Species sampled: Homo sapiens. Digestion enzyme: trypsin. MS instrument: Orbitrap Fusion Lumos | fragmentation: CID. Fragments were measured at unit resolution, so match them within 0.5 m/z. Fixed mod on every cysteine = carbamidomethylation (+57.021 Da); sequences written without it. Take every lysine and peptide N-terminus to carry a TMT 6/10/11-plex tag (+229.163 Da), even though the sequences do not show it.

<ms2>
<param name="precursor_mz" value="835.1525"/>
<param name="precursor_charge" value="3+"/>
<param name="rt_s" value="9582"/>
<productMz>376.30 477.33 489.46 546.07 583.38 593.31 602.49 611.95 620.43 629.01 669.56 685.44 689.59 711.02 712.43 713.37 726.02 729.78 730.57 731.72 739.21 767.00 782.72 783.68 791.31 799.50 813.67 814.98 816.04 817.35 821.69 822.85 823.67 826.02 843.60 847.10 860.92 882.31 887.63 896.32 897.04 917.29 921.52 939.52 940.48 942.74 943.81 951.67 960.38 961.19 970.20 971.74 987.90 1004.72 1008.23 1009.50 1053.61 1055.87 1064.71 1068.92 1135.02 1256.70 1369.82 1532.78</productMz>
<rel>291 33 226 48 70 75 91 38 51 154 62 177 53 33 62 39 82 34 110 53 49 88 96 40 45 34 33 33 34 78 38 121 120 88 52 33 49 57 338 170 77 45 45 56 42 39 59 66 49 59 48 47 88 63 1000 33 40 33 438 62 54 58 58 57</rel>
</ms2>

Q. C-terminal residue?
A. Lysine, written K.

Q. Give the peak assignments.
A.
* 376.30 = y1 +K
* 489.46 = y2 +L
* 602.49 = y3 +L
* 730.57 = y4 +Q
* 843.60 = y5 +I
* 971.74 = y6 +Q
* 593.31 = b8^2
* 1256.70 = b9 +A
* 629.01 = b9^2
* 1369.82 = b10 +L
* 685.44 = b10^2
* 1532.78 = b11 +Y
* 767.00 = b11^2
* 887.63 = b13^2 +QI
* 1008.23 = b15^2 +QL
* 1064.71 = b16^2 +L
* 731.72 = y4 isotope

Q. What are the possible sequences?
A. LENDLEELALYQIQLLK
Estimated probability: 99%
Could also be: n/a

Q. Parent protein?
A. Bifunctional coenzyme A synthase (COASY, Q13057), residues 303 to 319.